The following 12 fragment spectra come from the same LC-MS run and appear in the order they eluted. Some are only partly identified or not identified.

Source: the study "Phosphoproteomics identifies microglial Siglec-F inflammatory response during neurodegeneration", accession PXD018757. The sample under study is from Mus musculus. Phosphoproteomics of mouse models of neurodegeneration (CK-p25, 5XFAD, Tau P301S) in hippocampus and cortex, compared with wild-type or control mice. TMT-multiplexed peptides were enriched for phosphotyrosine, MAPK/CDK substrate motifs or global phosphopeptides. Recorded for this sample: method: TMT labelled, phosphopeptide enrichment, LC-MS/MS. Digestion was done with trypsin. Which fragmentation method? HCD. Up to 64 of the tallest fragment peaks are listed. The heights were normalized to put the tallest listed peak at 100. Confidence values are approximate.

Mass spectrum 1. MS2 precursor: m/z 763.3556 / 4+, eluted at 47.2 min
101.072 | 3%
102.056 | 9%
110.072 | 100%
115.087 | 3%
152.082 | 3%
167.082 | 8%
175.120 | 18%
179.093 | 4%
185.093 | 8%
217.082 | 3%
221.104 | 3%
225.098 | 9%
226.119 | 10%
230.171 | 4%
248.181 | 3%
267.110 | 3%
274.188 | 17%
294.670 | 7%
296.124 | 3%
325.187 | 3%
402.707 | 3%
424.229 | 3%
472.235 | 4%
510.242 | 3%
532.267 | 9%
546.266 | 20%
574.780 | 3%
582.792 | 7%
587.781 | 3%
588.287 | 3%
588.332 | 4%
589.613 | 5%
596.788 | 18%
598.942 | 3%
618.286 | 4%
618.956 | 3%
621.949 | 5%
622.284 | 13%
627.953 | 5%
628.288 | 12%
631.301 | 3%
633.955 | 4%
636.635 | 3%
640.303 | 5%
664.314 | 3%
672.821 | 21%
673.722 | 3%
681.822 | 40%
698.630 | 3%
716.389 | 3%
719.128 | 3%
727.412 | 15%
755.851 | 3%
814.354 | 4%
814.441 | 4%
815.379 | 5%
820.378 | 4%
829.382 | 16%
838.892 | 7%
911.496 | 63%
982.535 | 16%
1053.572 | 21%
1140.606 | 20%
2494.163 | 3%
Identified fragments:
ion	m/z
y1 +R	175.120
y2 +V	274.188
y6	727.412
y7 +S	814.441
y8 +P	911.496
y9 +A	982.535
y10 +A	1053.572
y11 +S	1140.606
b3 +[+229.1629]-SRD	588.332
b3^2	294.670
b5^2 +ES	402.707
b8^2 +ASE	546.266
b9^2 +T	596.788
b10^2 +S	640.303
b9-H2O^2	587.781
b10-H2O^2	631.301
b11-H3PO4^2	681.822
internal PS-H2O	167.082
internal PS	185.093
internal ES	217.082
internal HS	225.098
internal PQ	226.119
internal EH	267.110
internal PQV	325.187
imm Q	101.072
imm E	102.056
imm H	110.072
intact tag	230.171
b9-H2O^2 iso1	588.287
Best candidate: [+229.1629]-SRDESASETST[+79.9663]PSEHSAAPSPQVEVR (probable); else [+229.1629]-SRDESASETS[+79.9663]TPSEHSAAPSPQVEVR (outside chance)
Cleavages seen: 13 of 25
Neutral mass: 3049.393 Da

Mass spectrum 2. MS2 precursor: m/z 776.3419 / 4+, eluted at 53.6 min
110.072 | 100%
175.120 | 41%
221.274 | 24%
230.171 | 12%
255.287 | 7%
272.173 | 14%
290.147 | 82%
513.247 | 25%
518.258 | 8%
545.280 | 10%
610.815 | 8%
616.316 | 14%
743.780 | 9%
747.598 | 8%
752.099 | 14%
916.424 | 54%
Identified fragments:
ion	m/z
y1 +R	175.120
y2 +D	290.147
y4 +ID	518.258
b3 +[+229.1629]-EGE	545.280
b4 +A	616.316
b8	916.424
imm H	110.072
intact tag	230.171
Best candidate: [+229.1629]-EGEAAGGDHETES[+79.9663]TSDK[+229.1629]ETDIDDR (outside chance); else [+229.1629]-EGEAAGGDHETESTS[+79.9663]DK[+229.1629]ETDIDDR (outside chance); else [+229.1629]-EGEAAGGDHET[+79.9663]ESTSDK[+229.1629]ETDIDDR (outside chance); else [+229.1629]-EGEAAGGDHETEST[+79.9663]SDK[+229.1629]ETDIDDR (outside chance)
Neutral mass: 3101.338 Da

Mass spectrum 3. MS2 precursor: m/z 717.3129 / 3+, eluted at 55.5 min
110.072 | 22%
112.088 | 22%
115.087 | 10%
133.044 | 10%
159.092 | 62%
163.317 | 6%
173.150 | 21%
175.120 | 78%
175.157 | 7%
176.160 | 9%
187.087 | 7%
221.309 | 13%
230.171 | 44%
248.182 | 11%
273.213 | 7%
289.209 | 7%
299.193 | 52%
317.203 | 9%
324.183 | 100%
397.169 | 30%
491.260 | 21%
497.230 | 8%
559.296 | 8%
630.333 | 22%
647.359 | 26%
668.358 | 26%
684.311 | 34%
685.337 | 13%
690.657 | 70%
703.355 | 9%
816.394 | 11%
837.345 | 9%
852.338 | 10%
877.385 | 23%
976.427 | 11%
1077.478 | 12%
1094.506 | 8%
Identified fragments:
ion	m/z
y1 +R	175.120
y6	647.359
y6^2	324.183
y9^2 +C[+57.0215]AD	497.230
y10 +T	1094.506
y12^2 +SW	684.311
y16^2	877.385
b1 +[+229.1629]-S[+79.9663]	397.169
y5-NH3	559.296
y6-NH3	630.333
y8-NH3	816.394
y9-NH3	976.427
y10-NH3	1077.478
b5-H3PO4	685.337
b6-H2O	852.338
imm R-NH3	112.088
imm C(cam)	133.044
imm W	159.092
intact tag	230.171
Best candidate: [+229.1629]-S[+79.9663]PSSDSWTC[+57.0215]ADASTGRR (probable)
Cleavages seen: 6 of 16
Neutral mass: 2148.917 Da

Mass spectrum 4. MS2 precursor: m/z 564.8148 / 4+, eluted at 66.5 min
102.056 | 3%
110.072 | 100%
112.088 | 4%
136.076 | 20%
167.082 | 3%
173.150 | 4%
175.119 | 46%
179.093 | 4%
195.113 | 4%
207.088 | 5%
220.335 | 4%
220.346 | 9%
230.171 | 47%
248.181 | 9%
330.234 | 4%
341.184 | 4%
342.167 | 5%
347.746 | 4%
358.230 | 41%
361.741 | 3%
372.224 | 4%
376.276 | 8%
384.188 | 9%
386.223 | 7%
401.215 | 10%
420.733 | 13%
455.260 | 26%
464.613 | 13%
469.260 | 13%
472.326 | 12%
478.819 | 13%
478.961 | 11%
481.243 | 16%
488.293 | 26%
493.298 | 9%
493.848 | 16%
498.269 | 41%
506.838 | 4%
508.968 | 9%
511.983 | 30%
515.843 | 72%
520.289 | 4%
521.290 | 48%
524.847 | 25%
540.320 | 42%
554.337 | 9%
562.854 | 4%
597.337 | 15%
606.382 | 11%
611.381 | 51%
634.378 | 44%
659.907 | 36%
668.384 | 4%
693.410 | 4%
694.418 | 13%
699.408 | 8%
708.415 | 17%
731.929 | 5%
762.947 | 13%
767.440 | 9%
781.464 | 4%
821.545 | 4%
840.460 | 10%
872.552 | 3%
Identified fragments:
ion	m/z
y1 +R	175.119
y3 +PE	401.215
y4 +P	498.269
y5 +V	597.337
y7 +AV	767.440
y8^2 +K[+229.1629]	562.854
y9^2 +P	611.381
y10^2 +P	659.907
b1 +[+229.1629]-Q	358.230
b2 +Y	521.290
b3 +L	634.378
b4^2 +H	386.223
y3-NH3	384.188
y4-NH3	481.243
y8-NH3^2	554.337
y11-H3PO4^2	694.418
y12-H3PO4^2	762.947
b5-H3PO4	840.460
b5-H3PO4^2	420.733
b6-H3PO4^2	469.260
b9-H3PO4^2	731.929
b10-H3PO4^2	781.464
a1	330.234
a2	493.298
a3	606.382
p-H3PO4^4	540.320
internal PP	195.113
internal PPK[+229.1629]AVV	821.545
imm E	102.056
imm H	110.072
imm R-NH3	112.088
imm Y	136.076
intact tag	230.171
Best candidate: [+229.1629]-QYLHS[+79.9663]PPK[+229.1629]AVVPPER (secure)
Cleavages seen: 12 of 14
Neutral mass: 2255.230 Da

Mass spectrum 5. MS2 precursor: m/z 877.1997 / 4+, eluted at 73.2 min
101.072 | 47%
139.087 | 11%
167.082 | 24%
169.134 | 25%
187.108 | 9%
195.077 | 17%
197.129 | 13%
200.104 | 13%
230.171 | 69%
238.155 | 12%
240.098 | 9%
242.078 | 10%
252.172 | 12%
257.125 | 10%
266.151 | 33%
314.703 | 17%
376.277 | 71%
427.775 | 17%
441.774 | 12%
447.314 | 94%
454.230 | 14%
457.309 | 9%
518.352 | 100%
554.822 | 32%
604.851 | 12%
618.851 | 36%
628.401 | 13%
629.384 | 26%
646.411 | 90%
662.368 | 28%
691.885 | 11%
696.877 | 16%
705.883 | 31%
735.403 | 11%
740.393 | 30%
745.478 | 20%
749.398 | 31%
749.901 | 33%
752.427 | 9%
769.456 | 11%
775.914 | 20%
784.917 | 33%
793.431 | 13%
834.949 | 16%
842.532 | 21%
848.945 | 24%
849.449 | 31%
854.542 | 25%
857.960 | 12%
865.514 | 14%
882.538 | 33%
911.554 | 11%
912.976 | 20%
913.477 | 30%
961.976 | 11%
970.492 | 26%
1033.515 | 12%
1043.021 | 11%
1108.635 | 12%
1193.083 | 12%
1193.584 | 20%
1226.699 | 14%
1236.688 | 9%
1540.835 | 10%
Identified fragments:
ion	m/z
y1 +K[+229.1629]	376.277
y2 +A	447.314
y3 +A	518.352
y4 +Q	646.411
y5 +V	745.478
y6 +P	842.532
b2 +[+229.1629]-AR	457.309
b5 +PSQ	769.456
b6 +L	882.538
b6^2	441.774
b8 +PE	1108.635
b8^2	554.822
b9 +Q	1236.688
b9^2	618.851
b10^2 +S	662.368
b11^2 +S	705.883
b12^2 +S	749.398
b13^2 +A	784.917
b14^2 +Q	848.945
b15^2 +Q	912.976
y4-H2O	628.401
y4-NH3	629.384
y7-H3PO4	911.554
y10-H3PO4	1226.699
b5-NH3	752.427
b6-NH3	865.514
b11-H2O^2	696.877
b12-H2O^2	740.393
b13-H2O^2	775.914
b18-NH3^2	1033.515
a6	854.542
internal PV-CO	169.134
internal SV	187.108
internal PV	197.129
internal AQ	200.104
internal QQ	257.125
imm Q	101.072
intact tag	230.171
b12^2 iso1	749.901
b14^2 iso1	849.449
b15^2 iso1	913.477
Best candidate: [+229.1629]-ARPSQLPEQSSSAQQNGSVSDIS[+79.9663]PVQAAK[+229.1629] (probable); else [+229.1629]-ARPSQLPEQSSSAQQNGSVS[+79.9663]DISPVQAAK[+229.1629] (outside chance)
Cleavages seen: 17 of 28
Neutral mass: 3504.770 Da

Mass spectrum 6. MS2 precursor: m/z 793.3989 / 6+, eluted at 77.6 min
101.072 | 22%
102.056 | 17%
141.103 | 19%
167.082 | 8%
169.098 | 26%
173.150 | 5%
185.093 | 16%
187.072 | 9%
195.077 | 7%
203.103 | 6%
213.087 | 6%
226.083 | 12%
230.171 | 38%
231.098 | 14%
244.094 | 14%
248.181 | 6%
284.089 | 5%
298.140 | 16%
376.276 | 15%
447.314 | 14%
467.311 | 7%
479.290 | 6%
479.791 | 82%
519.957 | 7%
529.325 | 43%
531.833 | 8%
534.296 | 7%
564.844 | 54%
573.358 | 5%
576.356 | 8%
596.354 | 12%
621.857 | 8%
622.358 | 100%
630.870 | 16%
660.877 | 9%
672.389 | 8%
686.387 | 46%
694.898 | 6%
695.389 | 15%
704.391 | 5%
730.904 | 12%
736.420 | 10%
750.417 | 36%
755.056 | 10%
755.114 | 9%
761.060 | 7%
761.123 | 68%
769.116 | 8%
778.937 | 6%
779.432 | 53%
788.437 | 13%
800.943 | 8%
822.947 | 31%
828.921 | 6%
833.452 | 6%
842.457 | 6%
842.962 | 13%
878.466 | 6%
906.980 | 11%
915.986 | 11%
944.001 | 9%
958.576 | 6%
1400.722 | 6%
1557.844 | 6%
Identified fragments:
ion	m/z
y1 +K[+229.1629]	376.276
y2 +A	447.314
y3 +E	576.356
y4^2 +K[+229.1629]	467.311
y5^2 +E	531.833
y6^2 +E	596.354
y7^2 +E	660.877
b5	958.576
b5^2	479.791
b6^2 +V	529.325
b7^2 +A	564.844
b8^2 +D	622.358
b9^2 +Q	686.387
b10^2 +Q	750.417
b11^2 +T	800.943
b13^2 +TE	915.986
y8-H3PO4^2	695.389
y9-H3PO4^2	730.904
y10-H3PO4	1557.844
y10-H3PO4^2	779.432
y11-H3PO4^2	822.947
y13-H3PO4^2	944.001
b12-H2O^2	842.457
b13-H2O^2	906.980
internal PA-CO	141.103
internal SP-H2O	167.082
internal PA	169.098
internal SP	185.093
internal AD	187.072
internal TT	203.103
internal TE-H2O	213.087
internal TE	231.098
internal DQ	244.094
internal PAE	298.140
internal K[+229.1629]QAD	672.389
imm Q	101.072
imm E	102.056
intact tag	230.171
Best candidate: [+229.1629]-GK[+229.1629]QADVADQQTTELPAENGETENQSPAS[+79.9663]EEEK[+229.1629]EAK[+229.1629] (probable); else [+229.1629]-GK[+229.1629]QADVADQQTTELPAENGETENQS[+79.9663]PASEEEK[+229.1629]EAK[+229.1629] (outside chance)
Cleavages seen: 15 of 34
Neutral mass: 4754.350 Da

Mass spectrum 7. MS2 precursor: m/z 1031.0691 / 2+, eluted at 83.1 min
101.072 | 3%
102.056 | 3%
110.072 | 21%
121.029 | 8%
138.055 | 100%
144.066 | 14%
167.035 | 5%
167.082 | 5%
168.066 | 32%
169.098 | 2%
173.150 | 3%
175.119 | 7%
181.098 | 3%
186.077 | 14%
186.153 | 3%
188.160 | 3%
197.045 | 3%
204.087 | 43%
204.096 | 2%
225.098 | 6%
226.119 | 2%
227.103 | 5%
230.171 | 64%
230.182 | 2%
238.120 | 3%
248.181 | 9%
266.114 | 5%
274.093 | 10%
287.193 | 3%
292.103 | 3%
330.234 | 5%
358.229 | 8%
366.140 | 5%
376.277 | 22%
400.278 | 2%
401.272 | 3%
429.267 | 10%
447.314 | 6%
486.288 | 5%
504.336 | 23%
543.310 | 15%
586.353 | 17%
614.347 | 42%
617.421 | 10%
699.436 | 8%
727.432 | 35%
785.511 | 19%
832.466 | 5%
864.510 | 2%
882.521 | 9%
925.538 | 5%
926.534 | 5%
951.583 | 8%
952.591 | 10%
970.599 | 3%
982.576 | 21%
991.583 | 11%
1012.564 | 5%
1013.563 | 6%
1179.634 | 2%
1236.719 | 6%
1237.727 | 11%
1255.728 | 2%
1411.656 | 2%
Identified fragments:
ion	m/z
y1 +K[+229.1629]	376.277
y2 +A	447.314
y3 +G	504.336
y4 +L	617.421
y6 +PA	785.511
b1 +[+229.1629]-G	287.193
b2 +A	358.229
b3 +A	429.267
b4 +G	486.288
b5 +G	543.310
b6 +A	614.347
b7 +L	727.432
b9 +PT	925.538
b10 +S	1012.564
y8-H3PO4	951.583
y11-H3PO4	1236.719
a2	330.234
a3	401.272
a6	586.353
a7	699.436
intact tag	230.171
b9 iso1	926.534
b10 iso1	1013.563
Best candidate: [+229.1629]-GAAGGALPTSPS[+79.9663]PALGAK[+229.1629] (probable)
Cleavages seen: 14 of 17
Neutral mass: 2060.124 Da

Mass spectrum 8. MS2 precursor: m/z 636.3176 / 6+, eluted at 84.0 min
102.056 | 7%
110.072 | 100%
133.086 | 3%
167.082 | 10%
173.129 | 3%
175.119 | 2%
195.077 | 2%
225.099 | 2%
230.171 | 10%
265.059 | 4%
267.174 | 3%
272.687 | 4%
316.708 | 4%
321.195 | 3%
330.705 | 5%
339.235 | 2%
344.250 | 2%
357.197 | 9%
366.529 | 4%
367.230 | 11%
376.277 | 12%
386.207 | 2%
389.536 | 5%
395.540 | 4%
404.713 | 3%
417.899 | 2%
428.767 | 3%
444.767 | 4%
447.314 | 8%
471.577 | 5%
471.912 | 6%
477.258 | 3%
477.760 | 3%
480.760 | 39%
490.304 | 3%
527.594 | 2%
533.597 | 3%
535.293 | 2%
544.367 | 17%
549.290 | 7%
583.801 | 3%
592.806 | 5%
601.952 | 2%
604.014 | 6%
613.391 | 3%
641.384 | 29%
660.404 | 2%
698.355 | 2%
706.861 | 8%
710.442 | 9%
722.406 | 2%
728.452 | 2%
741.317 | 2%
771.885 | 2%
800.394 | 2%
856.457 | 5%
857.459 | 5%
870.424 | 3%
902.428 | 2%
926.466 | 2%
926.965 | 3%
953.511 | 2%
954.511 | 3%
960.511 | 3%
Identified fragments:
ion	m/z
y1 +K[+229.1629]	376.277
y2 +A	447.314
y3 +P	544.367
y3^2	272.687
y5^2 +PS[+79.9663]	404.713
b6	960.511
b6^2	480.760
b7^2 +H	549.290
b7^3	366.529
b8^2 +S	592.806
b8^3	395.540
b10^2 +LD	706.861
b10^3	471.577
b12^3 +EG	533.597
y4-H3PO4	613.391
y5-H3PO4	710.442
b8-H2O^2	583.801
b10-NH3^2	698.355
internal HS	225.099
internal PS[+79.9663]	265.059
imm E	102.056
imm H	110.072
intact tag	230.171
b10^3 iso1	471.912
Best candidate: [+229.1629]-RPFTNDHSLDEGM[+15.9949]GLVHSNTATEHIPS[+79.9663]PAK[+229.1629] (favoured); else [+229.1629]-RPFTNDHSLDEGM[+15.9949]GLVHS[+79.9663]NTATEHIPSPAK[+229.1629] (outside chance); else [+229.1629]-RPFTNDHSLDEGM[+15.9949]GLVHSNTAT[+79.9663]EHIPSPAK[+229.1629] (outside chance)
Neutral mass: 3811.862 Da

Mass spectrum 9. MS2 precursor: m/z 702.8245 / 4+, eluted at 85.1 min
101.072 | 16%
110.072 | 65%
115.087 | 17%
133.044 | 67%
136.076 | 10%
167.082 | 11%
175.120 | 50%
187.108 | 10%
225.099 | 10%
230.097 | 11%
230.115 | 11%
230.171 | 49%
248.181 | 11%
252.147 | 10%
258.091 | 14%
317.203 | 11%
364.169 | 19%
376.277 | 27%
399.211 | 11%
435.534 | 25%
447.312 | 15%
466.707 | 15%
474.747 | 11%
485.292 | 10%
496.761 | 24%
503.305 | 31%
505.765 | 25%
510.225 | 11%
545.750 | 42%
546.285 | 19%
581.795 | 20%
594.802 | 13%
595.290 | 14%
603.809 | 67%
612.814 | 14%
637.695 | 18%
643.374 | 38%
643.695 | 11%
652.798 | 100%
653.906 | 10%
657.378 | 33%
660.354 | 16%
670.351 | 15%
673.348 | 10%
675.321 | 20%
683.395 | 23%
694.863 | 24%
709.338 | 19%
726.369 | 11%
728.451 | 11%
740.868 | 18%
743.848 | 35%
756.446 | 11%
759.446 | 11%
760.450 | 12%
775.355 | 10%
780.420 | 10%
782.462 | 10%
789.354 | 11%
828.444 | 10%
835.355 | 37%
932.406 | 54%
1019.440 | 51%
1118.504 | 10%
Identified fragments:
ion	m/z
y1 +R	175.120
y3 +SH	399.211
y4 +F	546.285
y5 +E	675.321
y6 +C[+57.0215]	835.355
y7 +P	932.406
y7^2	466.707
y8 +S	1019.440
y8^2	510.225
y9 +V	1118.504
b7^2	545.750
b7^3	364.169
b9^2 +VD	652.798
b9^3	435.534
b10^2 +L	709.338
b11^2 +C[+57.0215]	789.354
y12-H2O^2	743.848
b4-H3PO4	643.374
b7-H3PO4^2	496.761
b9-H3PO4^2	603.809
b10-H3PO4^2	660.354
internal VS	187.108
internal SH	225.099
internal PC[+57.0215]-CO	230.097
internal PC[+57.0215]	258.091
imm H	110.072
imm C(cam)	133.044
intact tag	230.171
Best candidate: [+229.1629]-RSTS[+79.9663]PHDVDLC[+57.0215]LVSPC[+57.0215]EFSHR (favoured); else [+229.1629]-RS[+79.9663]TSPHDVDLC[+57.0215]LVSPC[+57.0215]EFSHR (outside chance); else [+229.1629]-RST[+79.9663]SPHDVDLC[+57.0215]LVSPC[+57.0215]EFSHR (outside chance)
Neutral mass: 2807.269 Da

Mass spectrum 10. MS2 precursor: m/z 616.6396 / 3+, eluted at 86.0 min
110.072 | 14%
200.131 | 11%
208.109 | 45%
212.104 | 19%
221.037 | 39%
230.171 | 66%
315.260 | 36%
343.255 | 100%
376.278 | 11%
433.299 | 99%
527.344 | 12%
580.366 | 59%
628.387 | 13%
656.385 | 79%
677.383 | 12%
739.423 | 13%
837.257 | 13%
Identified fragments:
ion	m/z
y1 +K[+229.1629]	376.278
y2 +G	433.299
y3 +F	580.366
b1 +[+229.1629]-I	343.255
b3 +PS	527.344
b4 +E	656.385
y4-NH3	677.383
b5-CH4SO	739.423
a1	315.260
a4	628.387
internal PN	212.104
intact tag	230.171
Best candidate: [+229.1629]-IPSEM[+15.9949]SS[+79.9663]PNFGK[+229.1629] (favoured); else [+229.1629]-IPSEM[+15.9949]S[+79.9663]SPNFGK[+229.1629] (outside chance)
Neutral mass: 1846.897 Da

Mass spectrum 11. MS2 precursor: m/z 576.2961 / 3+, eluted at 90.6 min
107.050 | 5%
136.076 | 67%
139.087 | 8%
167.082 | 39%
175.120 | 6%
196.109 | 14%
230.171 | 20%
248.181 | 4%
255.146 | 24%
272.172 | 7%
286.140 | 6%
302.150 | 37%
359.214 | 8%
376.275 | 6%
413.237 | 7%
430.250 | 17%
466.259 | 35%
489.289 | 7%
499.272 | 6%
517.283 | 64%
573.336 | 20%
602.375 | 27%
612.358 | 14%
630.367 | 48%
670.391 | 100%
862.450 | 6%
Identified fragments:
ion	m/z
y1 +R	175.120
y2 +P	272.172
y5 +STL	573.336
y6 +P	670.391
b1 +[+229.1629]-E	359.214
b2 +A	430.250
b3 +S	517.283
b4 +L	630.367
y2-NH3	255.146
b3-H2O	499.272
b4-H2O	612.358
b6-H3PO4	862.450
a3	489.289
a4	602.375
internal PST	286.140
imm Y	136.076
intact tag	230.171
Best candidate: [+229.1629]-EASLYS[+79.9663]PPSTLPR (secure)
Cleavages seen: 8 of 12
Neutral mass: 1725.866 Da

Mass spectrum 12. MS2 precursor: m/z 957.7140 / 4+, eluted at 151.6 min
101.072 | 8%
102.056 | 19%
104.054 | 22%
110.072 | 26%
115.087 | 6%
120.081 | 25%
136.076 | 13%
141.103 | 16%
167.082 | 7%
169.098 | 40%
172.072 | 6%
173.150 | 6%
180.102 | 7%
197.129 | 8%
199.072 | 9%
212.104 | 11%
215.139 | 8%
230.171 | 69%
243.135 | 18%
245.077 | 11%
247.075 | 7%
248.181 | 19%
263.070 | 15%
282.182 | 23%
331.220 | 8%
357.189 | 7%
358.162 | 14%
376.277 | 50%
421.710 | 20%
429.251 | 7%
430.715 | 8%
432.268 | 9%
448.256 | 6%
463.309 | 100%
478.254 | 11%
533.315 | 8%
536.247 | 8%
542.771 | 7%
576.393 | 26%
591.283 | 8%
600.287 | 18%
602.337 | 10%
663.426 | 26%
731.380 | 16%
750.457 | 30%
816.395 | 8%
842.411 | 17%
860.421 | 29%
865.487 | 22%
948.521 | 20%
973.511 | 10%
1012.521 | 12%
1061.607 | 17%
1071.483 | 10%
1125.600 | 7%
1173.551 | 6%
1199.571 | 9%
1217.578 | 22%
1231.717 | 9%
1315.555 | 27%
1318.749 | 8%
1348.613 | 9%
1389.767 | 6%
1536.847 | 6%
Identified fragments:
ion	m/z
y1 +K[+229.1629]	376.277
y2 +S	463.309
y3 +I	576.393
y4 +S	663.426
y5 +S	750.457
y6 +D	865.487
y7 +M[+15.9949]	1012.521
y8 +I	1125.600
b1 +[+229.1629]-T	331.220
b2 +T	432.268
b3 +T	533.315
b7	1071.483
b9 +ED	1315.555
y7-CH4SO	948.521
y8-CH4SO	1061.607
y10-CH4SO	1231.717
y11-CH4SO	1318.749
y13-CH4SO	1536.847
b4-H3PO4	602.337
b5-H3PO4	731.380
b6-H3PO4	860.421
b7-H3PO4	973.511
b9-H3PO4	1217.578
b10-H3PO4	1348.613
internal PA-CO	141.103
internal PA	169.098
internal GN	172.072
internal NP	212.104
internal EL-CO	215.139
internal EL	243.135
internal ED	245.077
internal DM	247.075
internal M[+15.9949]D	263.070
internal PAI	282.182
internal LED	358.162
internal PAIF	429.251
imm E	102.056
imm M	104.054
imm F	120.081
intact tag	230.171
Best candidate: [+229.1629]-TTTS[+79.9663]EELEDMLESGNPAIFASGIIM[+15.9949]DSSISK[+229.1629] (probable)
Cleavages seen: 13 of 30
Neutral mass: 3826.827 Da